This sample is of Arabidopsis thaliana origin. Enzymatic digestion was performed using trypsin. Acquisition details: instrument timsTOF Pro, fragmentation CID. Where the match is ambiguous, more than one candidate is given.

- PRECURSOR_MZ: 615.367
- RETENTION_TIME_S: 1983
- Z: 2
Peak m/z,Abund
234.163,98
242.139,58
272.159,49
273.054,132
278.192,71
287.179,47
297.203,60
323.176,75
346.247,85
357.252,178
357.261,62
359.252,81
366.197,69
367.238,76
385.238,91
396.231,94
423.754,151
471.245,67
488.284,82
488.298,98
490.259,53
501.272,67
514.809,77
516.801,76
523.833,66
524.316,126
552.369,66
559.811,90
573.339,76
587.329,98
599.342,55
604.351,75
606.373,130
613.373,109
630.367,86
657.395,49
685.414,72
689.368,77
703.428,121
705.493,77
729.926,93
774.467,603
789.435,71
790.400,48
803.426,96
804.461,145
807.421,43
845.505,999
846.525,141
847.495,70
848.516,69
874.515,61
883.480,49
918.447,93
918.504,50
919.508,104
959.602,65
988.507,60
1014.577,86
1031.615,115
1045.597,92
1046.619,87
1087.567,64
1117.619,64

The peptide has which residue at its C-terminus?
K, lysine.

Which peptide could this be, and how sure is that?
AISIAASKMPIK
Match confidence: 99%

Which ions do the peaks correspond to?
y_8 845.51
y_7 774.47
y_3 357.25
precursor-H2O++ 606.37
y_6 703.43
y_10 1045.60
b_4 385.24
y_4 488.28
b_4-H2O 367.24
y_6-H2O 685.41
b_3 272.16

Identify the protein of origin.
Large ribosomal subunit protein uL16c (rpl16, P56793), residues 117 to 128.

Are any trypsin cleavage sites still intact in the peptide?
1: after K8.

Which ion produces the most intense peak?
That peak, m/z 845.505, is y_8: the last 8 residues (AASKMPIK), charge 1+.